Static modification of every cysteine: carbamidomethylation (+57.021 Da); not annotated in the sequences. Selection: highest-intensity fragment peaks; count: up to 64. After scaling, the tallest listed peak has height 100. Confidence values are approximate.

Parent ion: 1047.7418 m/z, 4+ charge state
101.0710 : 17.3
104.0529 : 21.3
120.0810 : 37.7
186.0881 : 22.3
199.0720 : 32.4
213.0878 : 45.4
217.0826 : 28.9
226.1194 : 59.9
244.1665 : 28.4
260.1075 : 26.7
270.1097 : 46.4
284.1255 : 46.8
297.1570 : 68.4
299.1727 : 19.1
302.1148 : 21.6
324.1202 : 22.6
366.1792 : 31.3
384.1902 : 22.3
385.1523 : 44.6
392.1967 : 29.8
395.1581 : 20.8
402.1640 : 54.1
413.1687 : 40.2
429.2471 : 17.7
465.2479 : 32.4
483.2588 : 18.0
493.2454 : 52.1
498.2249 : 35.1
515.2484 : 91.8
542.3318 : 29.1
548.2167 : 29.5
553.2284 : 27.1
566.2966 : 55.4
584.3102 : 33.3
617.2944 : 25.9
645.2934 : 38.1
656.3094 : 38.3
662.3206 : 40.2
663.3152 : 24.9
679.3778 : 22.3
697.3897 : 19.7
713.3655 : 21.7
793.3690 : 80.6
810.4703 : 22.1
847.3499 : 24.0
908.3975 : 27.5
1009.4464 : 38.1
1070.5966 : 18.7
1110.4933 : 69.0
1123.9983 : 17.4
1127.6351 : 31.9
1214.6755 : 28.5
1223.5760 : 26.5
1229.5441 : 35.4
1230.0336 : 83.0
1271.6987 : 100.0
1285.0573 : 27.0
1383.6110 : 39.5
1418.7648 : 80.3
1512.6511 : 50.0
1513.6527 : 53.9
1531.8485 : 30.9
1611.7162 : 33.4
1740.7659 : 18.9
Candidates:
- DTANLFPQASVTLLMQPDAEGTFEVECLTTDHYTGGMK	90%
Molecular formula: C181H279N45O63S3 | Precursor mass error: +5.0 ppm | Intensity explained: 62% | Backbone bonds with an ion: 17 of 37 | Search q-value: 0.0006 | Species: Zalophus californianus | Measured neutral mass: 4186.938 Da | Residues the ladder does not order: D1-T2, A3-N4, P7-Q16, P17-F23, G35-K38
Peak labels:
101.0710 : 17.3 = Q immonium
104.0529 : 21.3 = M immonium
120.0810 : 37.7 = F immonium
186.0881 : 22.3 = internal-AN
199.0720 : 32.4 = b2-H2O
213.0878 : 45.4 = internal-PD
217.0826 : 28.9 = b2
226.1194 : 59.9 = internal-PQ
244.1665 : 28.4 = n/a
260.1075 : 26.7 = internal-MQ
270.1097 : 46.4 = b3-H2O
284.1255 : 46.8 = internal-PDA
297.1570 : 68.4 = internal-PQA
299.1727 : 19.1 = internal-ANL
302.1148 : 21.6 = n/a
324.1202 : 22.6 = n/a
366.1792 : 31.3 = n/a
384.1902 : 22.3 = internal-PQAS
385.1523 : 44.6 = n/a
392.1967 : 29.8 = y4
395.1581 : 20.8 = n/a
402.1640 : 54.1 = b4
413.1687 : 40.2 = internal-PDAE
429.2471 : 17.7 = n/a
465.2479 : 32.4 = n/a
483.2588 : 18.0 = internal-PQASV
493.2454 : 52.1 = y5
498.2249 : 35.1 = b5-NH3
515.2484 : 91.8 = b5
542.3318 : 29.1 = n/a
548.2167 : 29.5 = n/a
553.2284 : 27.1 = n/a
566.2966 : 55.4 = n/a
584.3102 : 33.3 = internal-PQASVT
617.2944 : 25.9 = n/a
645.2934 : 38.1 = b6-NH3
656.3094 : 38.3 = y6
662.3206 : 40.2 = b6
663.3152 : 24.9 = n/a
679.3778 : 22.3 = n/a
697.3897 : 19.7 = n/a
713.3655 : 21.7 = n/a
793.3690 : 80.6 = y7
810.4703 : 22.1 = n/a
847.3499 : 24.0 = n/a
908.3975 : 27.5 = y8
1009.4464 : 38.1 = y9
1070.5966 : 18.7 = n/a
1110.4933 : 69.0 = y10
1123.9983 : 17.4 = n/a
1127.6351 : 31.9 = n/a
1214.6755 : 28.5 = n/a
1223.5760 : 26.5 = y11
1229.5441 : 35.4 = y22^2
1230.0336 : 83.0 = n/a
1271.6987 : 100.0 = n/a
1285.0573 : 27.0 = y23-NH3^2
1383.6110 : 39.5 = y12
1418.7648 : 80.3 = n/a
1512.6511 : 50.0 = y13
1513.6527 : 53.9 = y13+i
1531.8485 : 30.9 = n/a
1611.7162 : 33.4 = y14
1740.7659 : 18.9 = y15

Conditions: Biological source: Zalophus californianus. Re-analysis of undepleted plasma from California sea lions with or without chronic domoic acid toxicosis, to find candidate protein markers of the disease. 31 plasma samples (14 with toxicosis, 17 without) were analysed in randomized order by label-free shotgun proteomics, with a pooled sample as technical replicate. The sample: material: plasma, undepleted. Peptides were generated by digestion with trypsin. Note that the instrument was Orbitrap Fusion Lumos.